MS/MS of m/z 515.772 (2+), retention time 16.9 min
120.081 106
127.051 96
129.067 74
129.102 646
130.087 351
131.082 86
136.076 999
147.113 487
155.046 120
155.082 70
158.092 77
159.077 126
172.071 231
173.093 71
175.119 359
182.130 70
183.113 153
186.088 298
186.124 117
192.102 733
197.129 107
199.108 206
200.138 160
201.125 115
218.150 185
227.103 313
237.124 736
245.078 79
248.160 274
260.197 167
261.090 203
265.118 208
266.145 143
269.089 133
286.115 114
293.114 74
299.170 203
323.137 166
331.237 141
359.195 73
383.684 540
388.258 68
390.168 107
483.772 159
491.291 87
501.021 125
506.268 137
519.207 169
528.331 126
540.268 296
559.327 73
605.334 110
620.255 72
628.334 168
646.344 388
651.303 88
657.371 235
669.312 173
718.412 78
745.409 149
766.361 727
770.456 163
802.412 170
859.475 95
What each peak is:
y1+ 147.113
y4+ 528.331
y5+ 657.371
y6+ 770.456
b2+ 261.090
y1-H2O+ 129.102
y1-NH3+ 130.087
p-CH4SO++ 483.772
Peptide call: (ac)-AM(ox)IEQRPK
Chance of being right: 90%
Mods: acetylation on the N-terminus and oxidation on M2
Calculated monoisotopic mass: 1029.5277 Da
Bond coverage: 4 of 7
Protein: Pyruvate kinase (AXX17_At5g55530, A0A178UH02)
Location: 2-9
Species: Arabidopsis thaliana
Observed mass: 1029.529 Da
Order taken from the database: A1-M2, Q5-P7
Probably co-isolated: GNNVEEQLK (2+, m/z 515.76): b2+ 172.071, y2+ 260.197, b3+ 286.115, y3+ 388.258, y5+ 646.344, y6+ 745.409

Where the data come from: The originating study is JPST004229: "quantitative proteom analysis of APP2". Sample organism: Arabidopsis thaliana. The proteins were cleaved with trypsin. Which instrument and fragmentation? Orbitrap Exploris 480 and HCD.